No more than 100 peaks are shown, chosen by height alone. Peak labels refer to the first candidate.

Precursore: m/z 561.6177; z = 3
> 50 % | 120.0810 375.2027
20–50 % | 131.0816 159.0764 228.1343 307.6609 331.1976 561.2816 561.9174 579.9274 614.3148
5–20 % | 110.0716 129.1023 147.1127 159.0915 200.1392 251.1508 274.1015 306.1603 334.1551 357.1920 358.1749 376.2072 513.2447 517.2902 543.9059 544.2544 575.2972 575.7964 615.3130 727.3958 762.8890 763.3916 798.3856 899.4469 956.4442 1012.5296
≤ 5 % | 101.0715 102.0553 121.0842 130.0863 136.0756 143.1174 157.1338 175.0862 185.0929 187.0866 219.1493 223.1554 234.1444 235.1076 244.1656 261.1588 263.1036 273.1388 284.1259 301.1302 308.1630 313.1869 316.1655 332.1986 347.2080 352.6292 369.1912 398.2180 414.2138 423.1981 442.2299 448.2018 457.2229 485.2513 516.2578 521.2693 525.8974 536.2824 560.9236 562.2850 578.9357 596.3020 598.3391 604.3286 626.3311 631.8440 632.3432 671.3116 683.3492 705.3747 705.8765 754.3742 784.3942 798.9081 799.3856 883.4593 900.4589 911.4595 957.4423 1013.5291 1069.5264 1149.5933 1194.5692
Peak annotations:
y1	147.11
y2	234.14
y3	331.20
y6	614.31
y6^2	307.66
y7	727.40
y9	899.45
y10	1012.53
y11	1149.59
y11^2	575.30
y12^2	631.84
y13^2	705.37
y14^2	762.89
b2	159.08
b3	274.10
b6	671.31
b7	784.39
b9	956.44
b10	1069.53
y1-H2O	129.10
y1-NH3	130.09
y3-H2O	313.19
y4-H2O	442.23
y6-H2O	596.30
y14-NH3^2	754.37
a2	131.08
PS internal	185.09
LH-CO internal	223.16
DF-CO internal	235.11
LH internal	251.15
FL internal	261.16
DF internal	263.10
PGE internal	284.13
FLH internal	398.22
HLGD internal	423.20
DFLH internal	513.24
Imm-E	102.06
Imm-H	110.07
Imm-F	120.08
Imm-F 13C	121.08
y6^2 13C	308.16
y3 13C	332.20
y11^2 13C	575.80
y6 13C	615.31
y12^2 13C	632.34
y13^2 13C	705.88
y14^2 13C	763.39
b9 13C	957.44
y10 13C	1013.53
Putative peptide: SADFLHLGDLPGEPSK
Match probability: 99%
Other possibilities: n/a
Modifications: none
Bonds covered: 11 of 15
Source protein: Cyclin-G-associated kinase (GAK, O14976)
Residues the ladder does not order: S1-A2, G8-D9, P11-E13

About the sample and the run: Sample from Homo sapiens. Conditions of this sample: material: colorectal tissue, microdissected cells (FFPE); clinical group: cancer. Fragmented by HCD.